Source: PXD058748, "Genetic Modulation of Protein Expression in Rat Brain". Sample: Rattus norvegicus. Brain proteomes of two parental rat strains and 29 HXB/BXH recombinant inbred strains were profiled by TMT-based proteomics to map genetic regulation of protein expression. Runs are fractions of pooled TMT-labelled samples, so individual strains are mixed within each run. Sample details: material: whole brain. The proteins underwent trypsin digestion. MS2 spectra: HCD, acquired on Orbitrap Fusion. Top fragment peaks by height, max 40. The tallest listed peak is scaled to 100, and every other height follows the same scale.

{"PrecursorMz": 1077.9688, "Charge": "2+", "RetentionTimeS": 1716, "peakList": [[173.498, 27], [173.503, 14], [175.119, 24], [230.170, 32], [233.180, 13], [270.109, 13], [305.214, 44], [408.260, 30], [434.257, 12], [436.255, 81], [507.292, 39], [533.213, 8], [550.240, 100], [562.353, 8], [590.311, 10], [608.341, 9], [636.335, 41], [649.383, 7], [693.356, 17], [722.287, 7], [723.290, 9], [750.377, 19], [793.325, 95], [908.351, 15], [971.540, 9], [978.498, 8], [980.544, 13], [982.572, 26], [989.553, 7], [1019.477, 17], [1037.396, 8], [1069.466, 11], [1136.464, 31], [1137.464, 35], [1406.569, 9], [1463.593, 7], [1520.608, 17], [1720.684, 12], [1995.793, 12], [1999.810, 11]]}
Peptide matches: {"[+304.2071]-MAEGGPGDVEDAGDC[+57.0215]SGAR": 0.99}
Modifications: a TMTpro tag on the N-terminus and carbamidomethylation on C15; Chemical formula: C78[13C]7H136N24[15N]2O35S2; Precursor mass error: -2.2 ppm; Share of listed intensity explained: 72%; Observed mass: 2153.923 Da; Stretches of unproven order: P6-D8, G13-D14, C15-A18
Fragment ions: 175.119 is y1; 550.240 is y5; 722.287 is y7; 793.325 is y8; 908.351 is y9; 1037.396 is y10; 1136.464 is y11; 436.255 is b1; 507.292 is b2; 636.335 is b3; 693.356 is b4; 750.377 is b5; 1019.477 is b8; 533.213 is y5-NH3; 723.290 is y15-NH3^2+; 408.260 is a1; 608.341 is a3; 1069.466 is precursor-NH3^2+; 270.109 is int PGD; 305.214 is cleaved tag; 1137.464 is y11 iso1